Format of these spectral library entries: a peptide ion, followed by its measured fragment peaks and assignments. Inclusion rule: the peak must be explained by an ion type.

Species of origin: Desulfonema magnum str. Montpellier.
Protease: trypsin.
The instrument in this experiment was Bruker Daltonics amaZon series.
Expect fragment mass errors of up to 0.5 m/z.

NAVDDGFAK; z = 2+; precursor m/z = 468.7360
652.3 | 100 <y6>;
751.4 | 97 <y7>;
285.1 | 50 <b3>;
185.9 | 32 <b2>;
157.9 | 23 <a2>;
268.0 | 10 <b3-NH3>;
537.3 | 6 <y5>;
218.0 | 5 <y2>;
422.3 | 5 <y4>;
702.4 | 4 <b7-NH3>;
383.2 | 3 <b4-NH3>;
790.4 | 3 <b8>;
773.4 | 3 <b8-NH3>;
719.4 | 3 <b7>;
267.1 | 3 <b3-H2O>;
774.3 | 1 <b8-NH3 isotope>
Match confidence: 99%

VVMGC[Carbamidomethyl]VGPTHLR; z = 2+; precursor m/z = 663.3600
1127.6 | 100 <y10>;
680.4 | 31 <y6>;
779.6 | 22 <y7>;
646.3 | 19 <b6>;
407.3 | 15 <y3-H2O>;
996.7 | 10 <y9>;
623.4 | 9 <y5>;
939.4 | 8 <y8>;
618.3 | 7 <a6>;
883.6 | 6 <b9-H2O>;
1038.5 | 6 <b10>;
547.4 | 5 <b5>;
703.2 | 5 <b7>;
613.9 | 5 <y11++>;
624.5 | 4 <y5 isotope>;
174.9 | 4 <y1>;
1151.7 | 4 <b11>
Match confidence: 99%

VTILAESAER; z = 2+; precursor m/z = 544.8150
535.8 | 100 <parent-H2O++>;
662.4 | 83 <y6>;
591.3 | 76 <y5>;
888.7 | 47 <y8>;
462.3 | 37 <y4>;
375.2 | 36 <y3>;
627.4 | 35 <b6>;
775.5 | 33 <y7>;
427.3 | 27 <b4>;
989.4 | 21 <y9>;
296.1 | 19 <b3-H2O or y5++>;
498.3 | 18 <b5>;
480.3 | 14 <b5-H2O>;
609.3 | 14 <b6-H2O>;
399.3 | 11 <a4>;
201.0 | 11 <b2>;
486.4 | 11 <y9-H2O++>;
714.3 | 10 <b7>;
785.5 | 10 <b8>;
914.5 | 9 <b9>;
767.4 | 8 <b8-H2O>;
481.4 | 4 <b5-H2O isotope>;
644.4 | 4 <y6-H2O>;
870.5 | 4 <y8-H2O>;
696.3 | 4 <b7-H2O>
Match confidence: 99%